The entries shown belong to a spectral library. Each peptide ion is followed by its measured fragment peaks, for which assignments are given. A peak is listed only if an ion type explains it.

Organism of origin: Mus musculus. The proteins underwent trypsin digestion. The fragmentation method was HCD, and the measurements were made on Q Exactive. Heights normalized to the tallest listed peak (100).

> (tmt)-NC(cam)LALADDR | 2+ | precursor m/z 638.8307
[
- [112.087:7] (immonium R-NH3)
- [157.109:3] (y1-H2O)
- [158.093:16] (y1-NH3)
- [175.119:100] (y1)
- [185.129:4] (internal LA)
- [230.171:44] (cleaved tag)
- [272.136:4] (y2-H2O)
- [273.120:16] (y2-NH3)
- [290.146:97] (y2)
- [316.218:6] (a1)
- [344.214:15] (b1)
- [345.160:5] (internal C(cam)LA)
- [405.174:3] (y3)
- [476.249:12] (a2)
- [504.245:23] (b2)
- [589.334:10] (a3)
- [617.329:23] (b3)
- [660.371:3] (a4)
- [688.366:41] (b4)
- [801.450:14] (b5)
- [872.486:5] (b6)
- [987.513:13] (b7)
]
Probability: 99%